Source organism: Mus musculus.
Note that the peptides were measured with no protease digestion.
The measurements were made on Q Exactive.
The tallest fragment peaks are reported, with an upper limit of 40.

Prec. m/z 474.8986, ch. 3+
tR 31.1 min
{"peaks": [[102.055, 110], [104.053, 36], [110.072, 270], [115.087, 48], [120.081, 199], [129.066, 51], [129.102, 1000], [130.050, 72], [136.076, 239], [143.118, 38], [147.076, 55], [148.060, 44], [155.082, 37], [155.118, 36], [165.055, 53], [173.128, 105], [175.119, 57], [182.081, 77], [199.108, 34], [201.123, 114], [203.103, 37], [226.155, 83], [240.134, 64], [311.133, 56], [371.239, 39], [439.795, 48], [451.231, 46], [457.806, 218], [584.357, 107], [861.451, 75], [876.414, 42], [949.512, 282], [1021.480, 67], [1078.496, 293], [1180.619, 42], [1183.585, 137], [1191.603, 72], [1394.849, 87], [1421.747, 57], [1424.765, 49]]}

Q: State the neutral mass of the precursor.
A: 1421.674 Da, where the mass equals 3 times (m/z − 1.00728).

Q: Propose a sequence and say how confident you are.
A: GSSLGC[Carbamidomethyl]NYPRKPS
Posterior probability: 99%
Runners-up: none found

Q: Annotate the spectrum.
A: 203.10 y2; 584.36 y5; 861.45 y7; 1021.48 y8; 1078.50 y9; 1191.60 y10; 136.08 immonium Y

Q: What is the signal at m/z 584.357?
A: That peak, m/z 584.357, is y5: the last 5 residues (PRKPS), charge 1+.

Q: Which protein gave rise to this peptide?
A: Chymotrypsin-like elastase family member 2A (Cela2a, P05208), residues 240 to 252.